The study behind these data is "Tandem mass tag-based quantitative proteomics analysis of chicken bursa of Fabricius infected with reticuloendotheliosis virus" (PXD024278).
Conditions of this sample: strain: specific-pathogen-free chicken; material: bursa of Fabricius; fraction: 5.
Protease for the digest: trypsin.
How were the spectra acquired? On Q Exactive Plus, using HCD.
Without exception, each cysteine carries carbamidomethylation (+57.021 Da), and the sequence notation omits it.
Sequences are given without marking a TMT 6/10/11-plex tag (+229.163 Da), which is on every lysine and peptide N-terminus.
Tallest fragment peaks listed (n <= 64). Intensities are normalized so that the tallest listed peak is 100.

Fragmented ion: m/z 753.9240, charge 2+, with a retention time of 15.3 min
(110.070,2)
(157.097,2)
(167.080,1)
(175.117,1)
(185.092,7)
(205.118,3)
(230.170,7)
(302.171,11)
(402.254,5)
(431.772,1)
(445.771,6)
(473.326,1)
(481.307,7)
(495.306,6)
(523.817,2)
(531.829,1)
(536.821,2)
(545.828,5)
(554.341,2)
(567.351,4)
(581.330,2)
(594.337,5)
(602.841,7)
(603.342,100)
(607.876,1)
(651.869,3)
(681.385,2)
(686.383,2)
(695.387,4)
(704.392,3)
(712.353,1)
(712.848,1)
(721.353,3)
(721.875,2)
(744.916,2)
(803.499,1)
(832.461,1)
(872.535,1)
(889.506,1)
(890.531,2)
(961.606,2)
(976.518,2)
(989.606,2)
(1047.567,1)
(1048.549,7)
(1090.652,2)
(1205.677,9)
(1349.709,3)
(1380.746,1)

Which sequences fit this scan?
SKESVTDPSV (0.99)

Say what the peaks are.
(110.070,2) [?]
(157.097,2) [internal-PS-CO]
(167.080,1) [internal-PS-H2O]
(175.117,1) [?]
(185.092,7) [internal-PS]
(205.118,3) [y2]
(230.170,7) [whole tag]
(302.171,11) [y3]
(402.254,5) [?]
(431.772,1) [?]
(445.771,6) [?]
(473.326,1) [?]
(481.307,7) [?]
(495.306,6) [b5²⁺]
(523.817,2) [?]
(531.829,1) [?]
(536.821,2) [b6-H2O²⁺]
(545.828,5) [b6²⁺]
(554.341,2) [?]
(567.351,4) [?]
(581.330,2) [?]
(594.337,5) [b7-H2O²⁺]
(602.841,7) [?]
(603.342,100) [b7²⁺]
(607.876,1) [?]
(651.869,3) [b8²⁺]
(681.385,2) [?]
(686.383,2) [b9-H2O²⁺]
(695.387,4) [b9²⁺]
(704.392,3) [?]
(712.353,1) [?]
(712.848,1) [?]
(721.353,3) [?]
(721.875,2) [?]
(744.916,2) [precursor-H2O²⁺]
(803.499,1) [b3]
(832.461,1) [?]
(872.535,1) [?]
(889.506,1) [?]
(890.531,2) [b4]
(961.606,2) [a5]
(976.518,2) [?]
(989.606,2) [b5]
(1047.567,1) [?]
(1048.549,7) [?]
(1090.652,2) [b6]
(1205.677,9) [b7]
(1349.709,3) [?]
(1380.746,1) [?]

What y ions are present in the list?
y2 and y3.

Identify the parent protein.
Zinc finger MYND-type containing 8 (ZMYND8, A0A8V1A2C2), residues 1158 to 1167.

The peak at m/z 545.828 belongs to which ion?
Identity of m/z 545.828: b6²⁺ - the first 6 residues (SKESVT), charge 2+.

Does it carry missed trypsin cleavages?
1 (after K2).